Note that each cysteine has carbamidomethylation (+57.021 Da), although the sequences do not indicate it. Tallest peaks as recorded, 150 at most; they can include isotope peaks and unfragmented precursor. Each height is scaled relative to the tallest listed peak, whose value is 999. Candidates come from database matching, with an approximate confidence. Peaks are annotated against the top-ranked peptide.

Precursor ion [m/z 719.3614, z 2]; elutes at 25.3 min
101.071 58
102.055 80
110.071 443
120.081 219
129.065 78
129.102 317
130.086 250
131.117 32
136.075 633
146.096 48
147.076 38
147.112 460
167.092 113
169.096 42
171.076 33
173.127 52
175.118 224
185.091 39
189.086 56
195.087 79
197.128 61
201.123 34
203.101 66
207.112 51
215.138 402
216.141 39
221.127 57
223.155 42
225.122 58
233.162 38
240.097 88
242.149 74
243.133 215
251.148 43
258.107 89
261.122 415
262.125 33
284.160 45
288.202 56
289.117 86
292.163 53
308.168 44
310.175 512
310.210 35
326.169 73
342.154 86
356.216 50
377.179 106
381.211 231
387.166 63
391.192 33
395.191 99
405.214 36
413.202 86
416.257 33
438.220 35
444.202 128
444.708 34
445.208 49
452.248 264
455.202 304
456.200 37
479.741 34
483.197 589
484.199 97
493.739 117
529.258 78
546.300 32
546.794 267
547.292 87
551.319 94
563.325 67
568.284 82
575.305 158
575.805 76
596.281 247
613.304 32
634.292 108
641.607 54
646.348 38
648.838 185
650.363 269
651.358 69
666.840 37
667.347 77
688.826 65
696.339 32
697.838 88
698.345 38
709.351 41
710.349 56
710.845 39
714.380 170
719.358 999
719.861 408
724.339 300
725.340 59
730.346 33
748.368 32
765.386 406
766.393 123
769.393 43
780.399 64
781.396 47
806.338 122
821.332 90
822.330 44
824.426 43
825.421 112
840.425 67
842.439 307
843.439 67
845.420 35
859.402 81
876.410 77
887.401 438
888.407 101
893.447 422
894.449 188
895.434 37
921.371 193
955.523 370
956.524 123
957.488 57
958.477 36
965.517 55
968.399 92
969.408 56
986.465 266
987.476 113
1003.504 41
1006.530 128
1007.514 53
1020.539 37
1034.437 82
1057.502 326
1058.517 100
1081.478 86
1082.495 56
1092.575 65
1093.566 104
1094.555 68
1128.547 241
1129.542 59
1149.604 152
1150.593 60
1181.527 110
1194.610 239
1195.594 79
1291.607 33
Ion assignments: 147.112 (y1 +K), 310.175 (y2 +Y), 381.211 (y3 +A), 452.248 (y4 +A), 551.319 (y5 +V), 714.380 (y6 +Y), 842.439 (y7 +Q), 955.523 (y8 +I), 1092.575 (y9 +H), 546.794 (y9²⁺), 1149.604 (y10 +G), 575.305 (y10²⁺), 648.838 (y11²⁺ +F), 289.117 (b2 +(+26)-DF), 483.197 (b4 +GH), 596.281 (b5 +I), 724.339 (b6 +Q), 887.401 (b7 +Y), 444.202 (b7²⁺), 986.465 (b8 +V), 493.739 (b8²⁺), 1057.502 (b9 +A), 529.258 (b9²⁺), 1128.547 (b10 +A), 1291.607 (b11 +Y), 129.102 (y1-H2O), 130.086 (y1-NH3), 292.163 (y2-H2O), 261.122 (a2), 455.202 (a4), 568.284 (a5), 696.339 (a6), 859.402 (a7), 958.477 (a8), 710.349 (precursor-H2O²⁺), 719.358 (precursor²⁺), 167.092 (int. GH-CO), 195.087 (int. GH), 223.155 (int. HI-CO), 242.149 (int. IQ), 251.148 (int. HI), 308.168 (int. GHI), 342.154 (int. FGH), 405.214 (int. IQY), 101.071 (imm. Q), 110.071 (imm. H), 120.081 (imm. F), 136.075 (imm. Y), 262.125 (a2 13C), 444.708 (b7²⁺ 13C), 484.199 (b4 13C), 547.292 (y9²⁺ 13C), 575.805 (y10²⁺ 13C), 710.845 (precursor-H2O²⁺ 13C), 719.861 (precursor²⁺ 13C), 725.340 (b6 13C), 843.439 (y7 13C), 888.407 (b7 13C), 956.524 (y8 13C), 987.476 (b8 13C), 1129.542 (b10 13C)
Leading candidate: (+26)-DFGHIQYVAAYK
Confidence: fairly confident, 90%
Mods: an acetaldehyde adduct on the N-terminus
Calculated monoisotopic mass: 1436.7089 Da
Share of listed intensity explained: 61%
Backbone bonds with an ion: 11 of 11

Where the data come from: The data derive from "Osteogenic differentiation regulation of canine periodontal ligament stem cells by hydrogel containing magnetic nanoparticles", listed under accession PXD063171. Sample source (organism): Canis lupus lupus. Experimental condition: material: periodontal ligament stem cells. Peptides were generated by digestion with trypsin. Analysis was carried out on Q Exactive.